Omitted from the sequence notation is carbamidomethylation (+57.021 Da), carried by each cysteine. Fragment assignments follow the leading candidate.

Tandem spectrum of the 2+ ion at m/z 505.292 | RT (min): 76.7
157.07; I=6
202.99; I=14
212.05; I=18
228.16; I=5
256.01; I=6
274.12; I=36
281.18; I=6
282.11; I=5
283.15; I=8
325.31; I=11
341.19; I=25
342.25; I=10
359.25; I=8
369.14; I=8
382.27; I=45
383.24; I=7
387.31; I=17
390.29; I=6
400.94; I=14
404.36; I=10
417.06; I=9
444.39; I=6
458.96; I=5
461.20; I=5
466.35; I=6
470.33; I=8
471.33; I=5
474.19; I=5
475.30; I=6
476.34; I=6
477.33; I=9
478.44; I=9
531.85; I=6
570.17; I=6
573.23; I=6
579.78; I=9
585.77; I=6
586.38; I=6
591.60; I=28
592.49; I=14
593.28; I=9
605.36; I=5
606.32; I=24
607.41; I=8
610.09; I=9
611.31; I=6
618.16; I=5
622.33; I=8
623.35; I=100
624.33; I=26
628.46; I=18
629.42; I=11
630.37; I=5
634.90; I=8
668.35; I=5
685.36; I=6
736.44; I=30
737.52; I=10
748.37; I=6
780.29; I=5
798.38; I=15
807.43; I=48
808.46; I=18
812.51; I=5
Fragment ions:
  212.05 y2
  325.31 y3
  382.27 y4
  623.35 y6
  736.44 y7
  807.43 y8
  404.36 y8^2+
  202.99 b2
  274.12 b3
  387.31 b4
  628.46 b6
  685.36 b7
  798.38 b8
  606.32 y6-17
  256.01 b3-18
  369.14 b4-18
  668.35 b7-17
  780.29 b8-18
  359.25 a4
  383.24 y4 iso1
  607.41 y6-17 iso1
  624.33 y6 iso1
  737.52 y7 iso1
  808.46 y8 iso1
Likeliest peptide: SDALQLGLGK(+8.01)
Posterior probability: 99%
Mods: a heavy SILAC label on K10; Chemical formula: C37[13C]6H76N10[15N]2O15; Calculated mass: 1008.5695 Da; Matched intensity: 61%; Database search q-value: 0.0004; Protein: Urokinase-type plasminogen activator (PLAU, P00749); Protein positions: 109-118; Protein's organism: Homo sapiens; Precursor neutral mass: 1008.569 Da; Residues the ladder does not order: S1-D2, Q5-L6, G9-K10

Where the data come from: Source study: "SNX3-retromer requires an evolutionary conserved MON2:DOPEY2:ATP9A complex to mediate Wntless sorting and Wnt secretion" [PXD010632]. The biological material was derived from Homo sapiens. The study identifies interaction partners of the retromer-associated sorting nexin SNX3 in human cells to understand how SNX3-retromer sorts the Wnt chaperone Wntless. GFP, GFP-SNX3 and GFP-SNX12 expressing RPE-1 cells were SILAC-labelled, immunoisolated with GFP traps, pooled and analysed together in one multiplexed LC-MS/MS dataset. Sample conditions: strain: RPE-1; material: cell lysate; extract: GFP nanotrap immunoprecipitation; silac channels: GFP (light), GFP-SNX3 (medium), GFP-SNX12 (heavy). The proteins had been digested by trypsin. Instrument used: LTQ Orbitrap Velos. Fragmentation used: CID. Fragment masses are of low resolution, good to about 0.5 m/z.